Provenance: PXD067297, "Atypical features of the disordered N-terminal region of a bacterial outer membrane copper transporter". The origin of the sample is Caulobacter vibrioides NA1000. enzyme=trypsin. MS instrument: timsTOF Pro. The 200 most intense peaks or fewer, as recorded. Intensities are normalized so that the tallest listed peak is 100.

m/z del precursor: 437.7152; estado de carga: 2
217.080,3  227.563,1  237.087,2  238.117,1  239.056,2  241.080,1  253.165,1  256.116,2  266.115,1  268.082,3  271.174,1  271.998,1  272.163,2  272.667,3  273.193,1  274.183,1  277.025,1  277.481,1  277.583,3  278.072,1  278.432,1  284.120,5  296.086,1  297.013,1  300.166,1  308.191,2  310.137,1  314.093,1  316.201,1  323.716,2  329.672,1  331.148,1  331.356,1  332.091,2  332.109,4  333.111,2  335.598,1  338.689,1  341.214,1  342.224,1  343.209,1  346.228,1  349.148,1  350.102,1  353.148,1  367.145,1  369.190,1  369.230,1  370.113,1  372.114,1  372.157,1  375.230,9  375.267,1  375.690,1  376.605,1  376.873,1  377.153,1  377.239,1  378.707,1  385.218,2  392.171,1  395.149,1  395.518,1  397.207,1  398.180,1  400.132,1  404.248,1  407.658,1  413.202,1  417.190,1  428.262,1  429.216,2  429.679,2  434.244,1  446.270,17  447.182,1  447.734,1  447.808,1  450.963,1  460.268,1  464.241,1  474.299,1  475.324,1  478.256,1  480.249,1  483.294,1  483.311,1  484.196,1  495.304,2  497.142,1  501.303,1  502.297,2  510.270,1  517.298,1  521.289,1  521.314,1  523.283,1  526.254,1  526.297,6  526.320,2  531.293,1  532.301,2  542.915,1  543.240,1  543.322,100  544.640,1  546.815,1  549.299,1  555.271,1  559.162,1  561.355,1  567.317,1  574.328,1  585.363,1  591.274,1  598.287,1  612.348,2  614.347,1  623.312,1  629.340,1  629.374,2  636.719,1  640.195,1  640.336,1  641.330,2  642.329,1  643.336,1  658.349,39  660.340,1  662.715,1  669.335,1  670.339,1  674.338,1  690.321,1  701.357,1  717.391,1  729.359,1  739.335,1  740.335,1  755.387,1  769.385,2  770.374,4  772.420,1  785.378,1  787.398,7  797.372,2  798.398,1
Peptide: SEDPASIR
Confidence in the match: firm
Elemental formula: C35H59N11O15
Precursor mass error: -3.8 ppm
Matched intensity: 60%
Protein: UDP-N-acetylmuramoyl-L-alanyl-D-glutamate--2,6-diaminopimelate ligase (murE, Q9A595)
Ions assigned: b2 at 217.080, y2-NH3 at 271.174, y5^2 at 272.163, b3-H2O at 314.093, y6^2 at 329.672, b3 at 332.109, b3+i at 333.111, y3 at 375.230, y4-H2O at 428.262, y4 at 446.270, y5-NH3 at 526.297, y5 at 543.322, y6-H2O at 640.336, y6-NH3 at 641.330, y6-NH3+i at 642.329, y6-NH3+2i at 643.336, y6 at 658.349, y7-H2O at 769.385, y7-NH3 at 770.374, y7 at 787.398